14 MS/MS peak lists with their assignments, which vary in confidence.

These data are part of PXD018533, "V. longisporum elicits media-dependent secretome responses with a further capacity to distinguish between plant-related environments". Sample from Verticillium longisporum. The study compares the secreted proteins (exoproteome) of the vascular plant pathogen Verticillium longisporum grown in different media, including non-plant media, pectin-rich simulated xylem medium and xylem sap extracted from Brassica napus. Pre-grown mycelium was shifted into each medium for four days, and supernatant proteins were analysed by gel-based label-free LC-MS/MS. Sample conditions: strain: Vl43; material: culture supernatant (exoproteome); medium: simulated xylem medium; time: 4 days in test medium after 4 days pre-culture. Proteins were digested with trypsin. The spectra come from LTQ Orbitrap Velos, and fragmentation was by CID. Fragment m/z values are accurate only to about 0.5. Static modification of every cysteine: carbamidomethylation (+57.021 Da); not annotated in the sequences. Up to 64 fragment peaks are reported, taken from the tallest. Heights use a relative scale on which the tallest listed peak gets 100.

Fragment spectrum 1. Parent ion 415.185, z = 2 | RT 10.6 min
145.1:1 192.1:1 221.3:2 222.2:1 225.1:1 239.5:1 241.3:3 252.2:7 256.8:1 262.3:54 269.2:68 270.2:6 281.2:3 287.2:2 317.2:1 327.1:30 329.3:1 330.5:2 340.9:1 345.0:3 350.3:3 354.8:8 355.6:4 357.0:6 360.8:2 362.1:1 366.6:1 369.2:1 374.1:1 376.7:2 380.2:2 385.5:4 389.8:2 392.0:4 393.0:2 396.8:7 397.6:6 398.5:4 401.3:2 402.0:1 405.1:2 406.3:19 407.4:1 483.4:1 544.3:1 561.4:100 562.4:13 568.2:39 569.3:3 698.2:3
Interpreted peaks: 241.3 -> a2, 262.3 -> y2, 269.2 -> b2, 281.2 -> y5(2+), 406.3 -> precursor-H2O(2+), 561.4 -> y5, 562.4 -> y5 iso1, 568.2 -> b5, 569.3 -> b5 iso1
Top hit: MHPSDSR
Certainty: 0.95
Close rivals: -
PTMs: none
Monoisotopic mass: 828.3548 Da

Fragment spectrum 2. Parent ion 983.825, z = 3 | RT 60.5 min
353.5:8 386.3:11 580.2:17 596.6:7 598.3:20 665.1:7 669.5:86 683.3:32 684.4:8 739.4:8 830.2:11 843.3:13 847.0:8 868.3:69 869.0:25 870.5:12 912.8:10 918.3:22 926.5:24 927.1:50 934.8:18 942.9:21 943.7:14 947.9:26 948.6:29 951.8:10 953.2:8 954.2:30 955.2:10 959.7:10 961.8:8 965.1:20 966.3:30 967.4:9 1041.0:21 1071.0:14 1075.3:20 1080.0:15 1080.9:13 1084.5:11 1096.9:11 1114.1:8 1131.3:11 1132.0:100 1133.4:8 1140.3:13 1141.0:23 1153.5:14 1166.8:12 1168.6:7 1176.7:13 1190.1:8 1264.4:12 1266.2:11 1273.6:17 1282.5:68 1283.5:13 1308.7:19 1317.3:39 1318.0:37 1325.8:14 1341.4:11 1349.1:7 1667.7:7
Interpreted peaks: 386.3 -> y4, 665.1 -> b8-H2O, 669.5 -> y7, 683.3 -> b8, 684.4 -> b8 iso1, 843.3 -> b9, 868.3 -> b17-H2O(2+), 927.1 -> b18(2+), 1041.0 -> b20(2+), 1084.5 -> b21(2+), 1132.0 -> b22-H2O(2+), 1141.0 -> b22(2+), 1273.6 -> b25-H2O(2+), 1282.5 -> b25(2+), 1341.4 -> b13
Top hit: AGGLGDVICQQQNPTTIVIDSLPDAPAQA
Certainty: 0.60
Close rivals: other, probability 0.40

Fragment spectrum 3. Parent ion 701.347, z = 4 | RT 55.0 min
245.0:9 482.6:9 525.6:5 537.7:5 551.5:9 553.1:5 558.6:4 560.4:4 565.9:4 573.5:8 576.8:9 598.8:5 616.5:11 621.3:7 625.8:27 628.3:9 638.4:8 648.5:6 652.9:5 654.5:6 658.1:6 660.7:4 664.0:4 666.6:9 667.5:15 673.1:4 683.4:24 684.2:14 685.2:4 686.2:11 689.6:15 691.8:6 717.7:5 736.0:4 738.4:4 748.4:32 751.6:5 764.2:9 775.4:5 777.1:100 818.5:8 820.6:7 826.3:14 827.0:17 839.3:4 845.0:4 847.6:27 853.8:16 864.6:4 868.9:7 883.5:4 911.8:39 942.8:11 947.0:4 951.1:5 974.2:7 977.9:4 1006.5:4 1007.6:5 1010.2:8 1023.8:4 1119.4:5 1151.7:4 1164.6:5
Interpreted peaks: 245.0 -> b2, 551.5 -> y14(3+), 625.8 -> b13(2+), 638.4 -> y10(2+), 654.5 -> b14(2+), 736.0 -> b15(2+), 748.4 -> y12(2+) or b7-H2O, 764.2 -> b16(2+) or y22-H2O(3+), 777.1 -> y13(2+), 826.3 -> y14(2+), 853.8 -> y24(3+), 911.8 -> y16(2+), 947.0 -> y17(2+), 1010.2 -> y19-H2O(2+), 1151.7 -> b12
Top hit: DEYSASLGSAGLVGYGINYEHYIVPK
Certainty: 0.90
Close rivals: -
PTMs: none
Monoisotopic mass: 2801.3548 Da

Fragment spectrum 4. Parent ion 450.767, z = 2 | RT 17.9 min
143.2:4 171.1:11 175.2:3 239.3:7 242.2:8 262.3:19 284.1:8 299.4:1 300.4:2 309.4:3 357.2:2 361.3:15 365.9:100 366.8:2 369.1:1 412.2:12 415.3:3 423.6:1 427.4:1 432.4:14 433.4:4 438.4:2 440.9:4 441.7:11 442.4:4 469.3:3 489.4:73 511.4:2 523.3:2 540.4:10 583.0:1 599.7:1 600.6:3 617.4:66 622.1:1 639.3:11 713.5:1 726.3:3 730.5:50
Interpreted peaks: 143.2 -> a2, 171.1 -> b2, 175.2 -> y1, 262.3 -> y2, 284.1 -> b3, 309.4 -> y6(2+), 361.3 -> y3, 365.9 -> y7(2+), 412.2 -> b4, 432.4 -> y4, 433.4 -> y4 iso1, 441.7 -> precursor-H2O(2+), 469.3 -> b5, 489.4 -> y5, 540.4 -> b6, 617.4 -> y6, 639.3 -> b7, 726.3 -> b8, 730.5 -> y7
Top hit: AVIQGAVSR
Certainty: 0.99
Close rivals: -
PTMs: none
Monoisotopic mass: 899.5189 Da
Protein match: Beta-hexosaminidase (HYQ45_004844, A0A8I3ASN3)

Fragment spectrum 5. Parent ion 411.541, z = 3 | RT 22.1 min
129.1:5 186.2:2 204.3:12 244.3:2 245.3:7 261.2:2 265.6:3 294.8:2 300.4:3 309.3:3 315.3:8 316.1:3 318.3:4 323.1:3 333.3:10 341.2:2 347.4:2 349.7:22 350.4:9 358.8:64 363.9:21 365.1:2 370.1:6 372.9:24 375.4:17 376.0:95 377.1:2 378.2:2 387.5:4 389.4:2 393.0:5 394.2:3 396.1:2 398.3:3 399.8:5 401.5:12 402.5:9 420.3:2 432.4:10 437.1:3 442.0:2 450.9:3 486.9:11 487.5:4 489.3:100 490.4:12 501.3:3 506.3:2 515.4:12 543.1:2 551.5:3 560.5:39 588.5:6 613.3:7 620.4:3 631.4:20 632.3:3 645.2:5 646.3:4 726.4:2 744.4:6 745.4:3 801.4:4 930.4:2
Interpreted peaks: 186.2 -> y2-H2O, 204.3 -> y2, 245.3 -> y5(2+), 315.3 -> y3-H2O, 333.3 -> y3, 363.9 -> b6-H2O(2+), 372.9 -> b6(2+), 398.3 -> b3, 401.5 -> b7(2+), 432.4 -> y4, 450.9 -> b8(2+), 486.9 -> y9(2+), 489.3 -> y5, 490.4 -> y5 iso1, 515.4 -> b9(2+), 560.5 -> y10(2+), 588.5 -> y6, 744.4 -> b6, 745.4 -> b6 iso1, 801.4 -> b7
Top hit: IFHCSVGVEGK
Certainty: 0.99
Close rivals: -
PTMs: only the fixed ones
Monoisotopic mass: 1231.6019 Da

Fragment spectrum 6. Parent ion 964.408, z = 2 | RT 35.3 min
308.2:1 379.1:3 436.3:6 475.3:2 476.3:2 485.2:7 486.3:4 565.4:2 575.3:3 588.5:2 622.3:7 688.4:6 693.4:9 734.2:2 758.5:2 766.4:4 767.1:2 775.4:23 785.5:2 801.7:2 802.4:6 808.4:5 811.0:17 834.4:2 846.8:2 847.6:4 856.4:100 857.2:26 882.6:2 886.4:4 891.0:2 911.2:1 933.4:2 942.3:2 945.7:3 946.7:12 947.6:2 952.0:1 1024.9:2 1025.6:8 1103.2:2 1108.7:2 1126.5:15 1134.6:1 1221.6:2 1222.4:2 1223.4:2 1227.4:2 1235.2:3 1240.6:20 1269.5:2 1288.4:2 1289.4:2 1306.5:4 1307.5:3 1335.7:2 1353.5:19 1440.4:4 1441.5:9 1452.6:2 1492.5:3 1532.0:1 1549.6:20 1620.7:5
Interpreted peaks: 379.1 -> b3, 436.3 -> y3, 565.4 -> y4, 575.3 -> b5, 622.3 -> y5, 688.4 -> b6, 693.4 -> y6, 766.4 -> y14-H2O(2+), 775.4 -> y14(2+), 785.5 -> b7-NH3, 802.4 -> b7, 808.4 -> y7, 811.0 -> y15(2+), 886.4 -> b8-NH3, 1025.6 -> y9, 1126.5 -> y10, 1240.6 -> y11, 1306.5 -> b12, 1307.5 -> b12 iso1, 1353.5 -> y12, 1492.5 -> b14, 1549.6 -> y14, 1620.7 -> y15
Top hit: FCAPVLNTGCDAGETCR
Certainty: 0.99
Close rivals: -
PTMs: only the fixed ones
Monoisotopic mass: 1926.8023 Da

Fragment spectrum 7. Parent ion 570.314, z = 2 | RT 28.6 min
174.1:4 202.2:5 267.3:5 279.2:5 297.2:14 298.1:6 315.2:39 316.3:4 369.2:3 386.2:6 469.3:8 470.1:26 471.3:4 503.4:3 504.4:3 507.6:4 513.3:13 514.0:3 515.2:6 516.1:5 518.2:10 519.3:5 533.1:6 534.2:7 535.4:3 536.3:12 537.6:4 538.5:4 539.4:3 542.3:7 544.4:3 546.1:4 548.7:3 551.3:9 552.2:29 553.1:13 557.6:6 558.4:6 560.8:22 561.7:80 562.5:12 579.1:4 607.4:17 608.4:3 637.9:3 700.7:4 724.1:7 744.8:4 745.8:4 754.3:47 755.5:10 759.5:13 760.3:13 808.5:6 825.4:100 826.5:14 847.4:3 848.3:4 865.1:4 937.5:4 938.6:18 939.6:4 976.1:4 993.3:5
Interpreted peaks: 174.1 -> a2, 202.2 -> b2, 297.2 -> b3-H2O, 315.2 -> b3, 369.2 -> b4-NH3, 386.2 -> b4, 470.1 -> y8(2+), 513.3 -> y9(2+), 518.2 -> y4-H2O, 536.3 -> y4, 561.7 -> precursor-H2O(2+), 607.4 -> y5, 608.4 -> y5 iso1, 754.3 -> y6, 755.5 -> y6 iso1, 825.4 -> y7, 826.5 -> y7 iso1, 847.4 -> b8-H2O, 848.3 -> b8-NH3, 938.6 -> y8, 939.6 -> y8 iso1
Top hit: NSIAFANFKK
Certainty: 0.99
Close rivals: -
PTMs: none
Monoisotopic mass: 1138.6135 Da

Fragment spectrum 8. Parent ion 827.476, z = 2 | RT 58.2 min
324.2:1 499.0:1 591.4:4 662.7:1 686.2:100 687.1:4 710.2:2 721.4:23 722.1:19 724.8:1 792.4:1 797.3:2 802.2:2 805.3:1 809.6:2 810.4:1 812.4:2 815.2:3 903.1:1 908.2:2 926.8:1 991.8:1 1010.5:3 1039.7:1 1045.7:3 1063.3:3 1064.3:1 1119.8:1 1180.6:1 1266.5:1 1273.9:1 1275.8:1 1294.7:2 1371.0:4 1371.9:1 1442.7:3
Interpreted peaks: 686.2 -> y12(2+), 721.4 -> y13(2+), 1371.0 -> y12, 1371.9 -> y12 iso1
Top hit: IVAPPLPYLVTLDDK
Certainty: 0.90
Close rivals: -
PTMs: none
Monoisotopic mass: 1652.9389 Da

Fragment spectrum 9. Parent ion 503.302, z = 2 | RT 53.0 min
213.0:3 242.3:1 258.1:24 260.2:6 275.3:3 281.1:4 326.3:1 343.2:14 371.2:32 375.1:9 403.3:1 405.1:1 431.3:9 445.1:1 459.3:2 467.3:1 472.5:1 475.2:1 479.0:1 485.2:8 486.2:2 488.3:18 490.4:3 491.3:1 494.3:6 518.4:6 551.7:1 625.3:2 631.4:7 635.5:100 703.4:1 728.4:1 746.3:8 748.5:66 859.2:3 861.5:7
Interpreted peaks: 258.1 -> b3, 260.2 -> y2, 343.2 -> a4, 371.2 -> b4, 375.1 -> y3, 431.3 -> y7(2+), 488.3 -> y4, 490.4 -> a5, 494.3 -> precursor-H2O(2+), 518.4 -> b5, 631.4 -> b6, 635.5 -> y5, 746.3 -> b7, 748.5 -> y6, 861.5 -> y7
Top hit: SGLIFIDLK
Certainty: 0.99
Close rivals: -
PTMs: none
Monoisotopic mass: 1004.5906 Da

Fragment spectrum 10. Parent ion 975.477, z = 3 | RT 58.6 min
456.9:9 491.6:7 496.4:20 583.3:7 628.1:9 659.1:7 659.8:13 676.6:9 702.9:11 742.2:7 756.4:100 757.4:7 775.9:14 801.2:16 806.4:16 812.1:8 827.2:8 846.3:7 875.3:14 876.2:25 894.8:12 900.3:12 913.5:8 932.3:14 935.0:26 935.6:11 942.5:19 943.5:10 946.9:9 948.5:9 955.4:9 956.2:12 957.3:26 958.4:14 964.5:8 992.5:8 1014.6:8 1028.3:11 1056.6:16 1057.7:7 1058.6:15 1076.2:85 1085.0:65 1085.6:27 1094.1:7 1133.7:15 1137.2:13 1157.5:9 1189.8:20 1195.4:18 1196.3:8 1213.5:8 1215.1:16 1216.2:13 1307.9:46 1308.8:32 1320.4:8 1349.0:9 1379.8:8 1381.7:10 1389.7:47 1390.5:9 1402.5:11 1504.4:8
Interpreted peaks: 496.4 -> y3, 702.9 -> b13(2+), 756.4 -> y5, 757.4 -> y5 iso1, 935.0 -> b17(2+), 942.5 -> y7, 943.5 -> y7 iso1, 1056.6 -> y8, 1057.7 -> y8 iso1, 1076.2 -> b20-H2O(2+), 1085.0 -> b20(2+), 1133.7 -> b21(2+), 1137.2 -> y18(2+), 1157.5 -> y9, 1215.1 -> b22(2+), 1307.9 -> b23(2+), 1389.7 -> b24(2+)
Top hit: AVQAGKPDTFLEFYTVTNDAPYWYK
Certainty: 0.99
Close rivals: -
PTMs: none
Monoisotopic mass: 2923.4069 Da
Protein match: Uncharacterized protein (BN1708_009261, A0A0G4KFE9)

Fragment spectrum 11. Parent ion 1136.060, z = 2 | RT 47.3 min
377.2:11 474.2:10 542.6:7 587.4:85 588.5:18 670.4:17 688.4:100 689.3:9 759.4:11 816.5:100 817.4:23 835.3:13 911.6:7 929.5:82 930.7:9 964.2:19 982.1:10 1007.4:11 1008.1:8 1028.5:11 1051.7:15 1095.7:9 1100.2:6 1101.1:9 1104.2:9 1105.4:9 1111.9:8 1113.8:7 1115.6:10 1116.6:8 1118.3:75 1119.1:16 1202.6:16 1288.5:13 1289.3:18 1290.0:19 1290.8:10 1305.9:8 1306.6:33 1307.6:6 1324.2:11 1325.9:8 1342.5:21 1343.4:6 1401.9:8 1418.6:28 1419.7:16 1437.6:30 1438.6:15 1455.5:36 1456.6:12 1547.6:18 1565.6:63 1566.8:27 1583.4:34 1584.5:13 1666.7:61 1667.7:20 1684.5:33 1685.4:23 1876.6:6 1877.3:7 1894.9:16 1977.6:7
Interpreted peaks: 377.2 -> y3, 474.2 -> b4-H2O, 587.4 -> y5, 588.5 -> y5 iso1, 670.4 -> y6-H2O, 688.4 -> y6, 759.4 -> y7, 816.5 -> y8, 817.4 -> y8 iso1, 835.3 -> b7-H2O, 911.6 -> y9-H2O, 929.5 -> y9, 964.2 -> y18(2+) or b8-H2O, 982.1 -> b8, 1007.4 -> y19(2+), 1028.5 -> y10, 1115.6 -> y11, 1116.6 -> y11 iso1, 1202.6 -> y12, 1289.3 -> y13, 1342.5 -> b12, 1343.4 -> b12 iso1, 1418.6 -> y14, 1419.7 -> y14 iso1, 1437.6 -> b13-H2O, 1438.6 -> b13-H2O iso1, 1455.5 -> b13, 1456.6 -> b13 iso1, 1547.6 -> y15-H2O, 1565.6 -> y15, 1566.8 -> y15 iso1, 1583.4 -> b15, 1584.5 -> b15 iso1, 1666.7 -> y16, 1684.5 -> b16, 1685.4 -> b16 iso1, 1876.6 -> b18-H2O, 1894.9 -> b18, 1977.6 -> b19-H2O
Top hit: EQSM(+15.99)LTFESSSVLGATPITEK
Certainty: 0.99
Close rivals: -
PTMs: oxidation on M4
Monoisotopic mass: 2270.0988 Da

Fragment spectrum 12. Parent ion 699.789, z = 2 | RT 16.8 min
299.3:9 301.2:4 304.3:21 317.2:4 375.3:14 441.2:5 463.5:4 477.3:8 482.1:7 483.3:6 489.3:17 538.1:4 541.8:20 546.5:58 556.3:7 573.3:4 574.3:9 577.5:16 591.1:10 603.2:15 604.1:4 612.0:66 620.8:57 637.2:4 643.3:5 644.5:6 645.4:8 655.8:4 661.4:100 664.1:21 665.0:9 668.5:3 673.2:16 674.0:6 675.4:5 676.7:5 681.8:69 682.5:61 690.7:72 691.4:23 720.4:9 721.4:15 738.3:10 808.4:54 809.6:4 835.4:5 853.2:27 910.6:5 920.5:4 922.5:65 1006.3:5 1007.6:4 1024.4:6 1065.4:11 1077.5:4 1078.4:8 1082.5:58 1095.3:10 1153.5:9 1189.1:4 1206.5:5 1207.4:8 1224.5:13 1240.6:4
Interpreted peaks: 299.3 -> b4-H2O, 304.3 -> y2, 317.2 -> b4, 375.3 -> y3, 477.3 -> b5, 489.3 -> y4, 541.8 -> y9(2+), 546.5 -> y5, 573.3 -> b6-H2O, 574.3 -> b6-NH3, 577.5 -> y10(2+), 612.0 -> y11-H2O(2+), 620.8 -> y11(2+), 643.3 -> y6-H2O, 661.4 -> y6, 690.7 -> precursor-H2O(2+), 720.4 -> b7-H2O, 721.4 -> b7-NH3, 738.3 -> b7, 808.4 -> y7, 809.6 -> y7 iso1, 835.4 -> b8-H2O, 853.2 -> b8, 922.5 -> y8, 1007.6 -> b10-NH3, 1024.4 -> b10, 1065.4 -> y9-NH3, 1077.5 -> b11-H2O, 1078.4 -> b11-NH3, 1082.5 -> y9, 1153.5 -> y10, 1206.5 -> b12-H2O, 1207.4 -> b12-NH3, 1224.5 -> b12, 1240.6 -> y11
Top hit: ASSACNFDGNAER
Certainty: 0.99
Close rivals: -
PTMs: only the fixed ones
Monoisotopic mass: 1397.5630 Da

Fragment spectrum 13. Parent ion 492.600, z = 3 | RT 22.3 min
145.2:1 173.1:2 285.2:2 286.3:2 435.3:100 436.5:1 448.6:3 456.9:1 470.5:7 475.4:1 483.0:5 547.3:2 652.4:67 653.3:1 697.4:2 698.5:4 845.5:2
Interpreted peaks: 173.1 -> b2, 285.2 -> b6(2+), 435.3 -> y11(3+), 470.5 -> b5, 652.4 -> y11(2+), 697.4 -> a7
Top hit: TAPISVRPYQSEK
Certainty: 0.90
Close rivals: -
PTMs: none
Monoisotopic mass: 1474.7780 Da

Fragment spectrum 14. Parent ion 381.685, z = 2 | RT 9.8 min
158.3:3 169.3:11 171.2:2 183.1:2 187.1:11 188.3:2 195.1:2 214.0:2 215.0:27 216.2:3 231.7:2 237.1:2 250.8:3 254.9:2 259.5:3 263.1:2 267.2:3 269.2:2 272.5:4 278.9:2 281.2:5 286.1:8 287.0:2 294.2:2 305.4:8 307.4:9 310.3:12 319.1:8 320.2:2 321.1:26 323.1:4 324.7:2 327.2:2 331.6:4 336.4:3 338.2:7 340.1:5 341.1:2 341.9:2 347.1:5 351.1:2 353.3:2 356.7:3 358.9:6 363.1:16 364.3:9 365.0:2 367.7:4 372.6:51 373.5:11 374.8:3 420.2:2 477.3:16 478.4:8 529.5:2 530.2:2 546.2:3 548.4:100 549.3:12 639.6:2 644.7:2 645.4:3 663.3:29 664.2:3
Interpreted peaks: 187.1 -> a2, 215.0 -> b2, 286.1 -> b3, 372.6 -> precursor-H2O(2+), 477.3 -> y5, 548.4 -> y6, 549.3 -> y6 iso1, 663.3 -> y7, 664.2 -> y7 iso1
Top hit: VDAGDGTK
Certainty: 0.99
Close rivals: -
PTMs: none
Monoisotopic mass: 761.3555 Da